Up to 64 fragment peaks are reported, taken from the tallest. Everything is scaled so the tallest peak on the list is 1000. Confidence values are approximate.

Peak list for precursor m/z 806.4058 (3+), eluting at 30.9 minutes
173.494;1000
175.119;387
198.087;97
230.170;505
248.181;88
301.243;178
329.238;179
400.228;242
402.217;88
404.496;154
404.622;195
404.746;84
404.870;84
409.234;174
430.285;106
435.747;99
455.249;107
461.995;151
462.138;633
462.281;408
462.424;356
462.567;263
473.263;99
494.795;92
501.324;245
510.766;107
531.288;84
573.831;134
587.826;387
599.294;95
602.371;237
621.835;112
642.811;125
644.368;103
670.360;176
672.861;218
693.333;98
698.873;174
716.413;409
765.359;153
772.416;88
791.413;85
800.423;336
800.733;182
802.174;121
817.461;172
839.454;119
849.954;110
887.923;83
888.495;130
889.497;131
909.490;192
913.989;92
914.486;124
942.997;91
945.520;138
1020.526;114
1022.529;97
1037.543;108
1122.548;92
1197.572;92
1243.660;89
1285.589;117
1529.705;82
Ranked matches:
- [TMT6plex]-VTATNTAGSTSC[Carbamidomethyl]QAH[Carbamidomethyl]LQVER - 75%
- something else - 25%
Assignments:
  230.17 cleaved tag
  716.41 b5
  175.12 y1
  501.32 b3
  602.37 b4
  909.49 y7
  800.73 p-NH3+++
  329.24 b1
  301.24 a1
  817.46 b6
  765.36 y13++
  945.52 b8
  889.50 b7 isotope
  888.50 b7
  642.81 y10++
  1020.53 y8-NH3
  1037.54 y8
  455.25 y7++
  510.77 y8-NH3++
  430.29 b2
  644.37 y5
  693.33 y11++
  599.29 y9++
  1197.57 y9
  531.29 y4
  1529.71 y13

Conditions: The sample is from Sus scrofa domesticus. The sample: strain: Large White; material: myocardial tissue. The protease used was trypsin. Acquired on Orbitrap Fusion with HCD.